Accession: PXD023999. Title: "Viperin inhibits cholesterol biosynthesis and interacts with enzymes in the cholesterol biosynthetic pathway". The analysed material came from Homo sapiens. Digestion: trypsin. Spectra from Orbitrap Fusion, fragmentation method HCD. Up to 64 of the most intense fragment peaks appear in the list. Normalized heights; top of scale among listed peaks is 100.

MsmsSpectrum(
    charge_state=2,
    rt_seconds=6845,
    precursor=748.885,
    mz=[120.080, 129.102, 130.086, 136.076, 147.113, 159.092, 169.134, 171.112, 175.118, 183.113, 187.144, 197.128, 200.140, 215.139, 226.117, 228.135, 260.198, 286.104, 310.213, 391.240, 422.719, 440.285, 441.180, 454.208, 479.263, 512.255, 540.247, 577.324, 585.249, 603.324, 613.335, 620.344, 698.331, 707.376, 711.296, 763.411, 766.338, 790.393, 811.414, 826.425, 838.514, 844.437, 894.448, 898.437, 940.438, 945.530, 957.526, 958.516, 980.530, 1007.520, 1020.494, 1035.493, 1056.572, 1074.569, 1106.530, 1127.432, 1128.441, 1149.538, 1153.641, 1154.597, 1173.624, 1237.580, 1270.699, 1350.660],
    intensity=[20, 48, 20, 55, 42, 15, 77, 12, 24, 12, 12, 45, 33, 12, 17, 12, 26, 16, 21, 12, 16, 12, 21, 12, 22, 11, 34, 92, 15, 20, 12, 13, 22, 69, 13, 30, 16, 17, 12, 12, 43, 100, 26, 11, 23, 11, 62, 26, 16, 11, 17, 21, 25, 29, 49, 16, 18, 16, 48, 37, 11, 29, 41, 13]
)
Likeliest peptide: C(pyrocam)SIPVLHSSAAMLK (70%)
Precursor neutral mass: 1495.755 Da
Assigned peaks: 129.102 is y1-H2O+, 130.086 is y1-NH3+, 147.113 is y1+, 169.134 is PV-CO internal, 197.128 is PV internal, 260.198 is y2+, 310.213 is IPV internal, 391.240 is y3+, 422.719 is y8++, 441.180 is b4+, 479.263 is y9++, 512.255 is a5+, 540.247 is b5+, 577.324 is y11++, 603.324 is y6-NH3+, 620.344 is y6+, 707.376 is y7+, 790.393 is b7+, 826.425 is y8-H2O+, 844.437 is y8+, 957.526 is y9+, 1035.493 is b10+, 1106.530 is b11+, 1153.641 is y11+, 1237.580 is b12+, 1350.660 is b13+